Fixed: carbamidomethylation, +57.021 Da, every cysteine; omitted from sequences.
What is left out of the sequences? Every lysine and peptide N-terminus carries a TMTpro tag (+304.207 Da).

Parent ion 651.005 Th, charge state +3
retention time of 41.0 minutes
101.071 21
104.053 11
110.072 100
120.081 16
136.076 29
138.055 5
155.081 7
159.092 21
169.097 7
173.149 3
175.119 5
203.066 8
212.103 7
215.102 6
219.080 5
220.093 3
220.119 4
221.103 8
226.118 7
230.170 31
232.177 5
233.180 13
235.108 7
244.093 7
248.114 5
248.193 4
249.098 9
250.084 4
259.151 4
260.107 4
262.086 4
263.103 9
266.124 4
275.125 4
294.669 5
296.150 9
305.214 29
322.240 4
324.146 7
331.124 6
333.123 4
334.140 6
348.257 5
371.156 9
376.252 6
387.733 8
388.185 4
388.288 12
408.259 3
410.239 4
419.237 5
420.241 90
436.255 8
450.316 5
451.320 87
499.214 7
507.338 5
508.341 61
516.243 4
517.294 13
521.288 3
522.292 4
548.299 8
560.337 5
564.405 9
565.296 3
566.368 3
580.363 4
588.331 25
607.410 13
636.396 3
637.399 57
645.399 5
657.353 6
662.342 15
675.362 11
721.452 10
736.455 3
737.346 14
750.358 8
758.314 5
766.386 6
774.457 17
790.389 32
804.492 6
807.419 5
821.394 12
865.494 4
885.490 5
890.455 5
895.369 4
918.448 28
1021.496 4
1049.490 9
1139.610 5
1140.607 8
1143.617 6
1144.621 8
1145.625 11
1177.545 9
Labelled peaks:
ion	m/z
y1	451.32
y2	637.40
y3	774.46
y3^2+	387.73
y10^2+	766.39
b1	420.24
b2	517.29
b3	588.33
b4	675.36
b5	790.39
b6	918.45
b7	1049.49
b8	1177.55
y4-NH3	885.49
b4-H2O	657.35
a3	560.34
a6	890.46
a7	1021.50
int PA	169.10
int SD	203.07
int DQ	244.09
int QM	260.11
int QH	266.12
int HW-CO	296.15
int HW	324.15
int SDQ	331.12
int PASD	371.16
int PASDQ	499.21
imm(Q)	101.07
imm(M)	104.05
imm(H)	110.07
imm(W)	159.09
whole tag	305.21
Sequences that fit: {"DPASDQMQHWK": 0.99}
Modifications: only the fixed ones
Molecular formula: C73[13C]14H133N19[15N]4O25S
Explained intensity: 56%
Backbone bonds with an ion: 10 of 10
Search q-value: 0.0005

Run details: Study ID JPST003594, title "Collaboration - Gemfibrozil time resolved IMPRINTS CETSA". The sample was prepared from Homo sapiens. The proteins had been digested by trypsin. The fragmentation method was HCD, and the measurements were made on Q Exactive.